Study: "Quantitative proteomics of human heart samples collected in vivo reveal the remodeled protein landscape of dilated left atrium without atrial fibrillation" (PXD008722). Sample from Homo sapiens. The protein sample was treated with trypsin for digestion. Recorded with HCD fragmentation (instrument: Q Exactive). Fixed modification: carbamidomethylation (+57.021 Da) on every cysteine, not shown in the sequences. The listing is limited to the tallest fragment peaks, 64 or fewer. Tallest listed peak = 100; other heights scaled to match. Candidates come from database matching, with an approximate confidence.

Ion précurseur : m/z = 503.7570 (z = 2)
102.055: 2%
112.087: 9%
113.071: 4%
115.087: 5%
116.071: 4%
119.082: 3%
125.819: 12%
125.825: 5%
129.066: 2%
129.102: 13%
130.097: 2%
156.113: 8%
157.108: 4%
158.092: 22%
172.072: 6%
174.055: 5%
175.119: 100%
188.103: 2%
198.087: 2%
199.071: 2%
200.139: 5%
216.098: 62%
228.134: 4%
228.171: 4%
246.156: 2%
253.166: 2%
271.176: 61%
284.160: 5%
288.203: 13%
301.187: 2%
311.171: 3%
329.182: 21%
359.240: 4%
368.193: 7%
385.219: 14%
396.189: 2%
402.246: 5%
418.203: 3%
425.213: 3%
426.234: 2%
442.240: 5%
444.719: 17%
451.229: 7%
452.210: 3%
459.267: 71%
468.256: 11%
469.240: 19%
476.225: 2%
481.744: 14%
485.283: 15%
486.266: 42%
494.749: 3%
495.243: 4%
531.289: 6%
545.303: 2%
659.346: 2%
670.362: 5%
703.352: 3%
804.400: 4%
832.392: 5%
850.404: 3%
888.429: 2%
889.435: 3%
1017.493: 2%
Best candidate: TW(+31.99)RLNER
ID confidence: probable
Mods: dioxidation on W2; Elemental formula: C42H67N15O14; Mass error: +0.3 ppm; Bonds covered: 4 of 6; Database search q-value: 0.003
Fragment assignments:
mz,ion
175.119,y_1
418.203,y_3
531.289,y_4
476.225,b_3
703.352,b_5
832.392,b_6
157.108,y_1-H2O
158.092,y_1-NH3
670.362,y_5-NH3
888.429,y_6-NH3
444.719,y_6-NH3++
804.400,a_6
494.749,p-H2O++
495.243,p-NH3++
102.055,immonium E
112.087,immonium R-NH3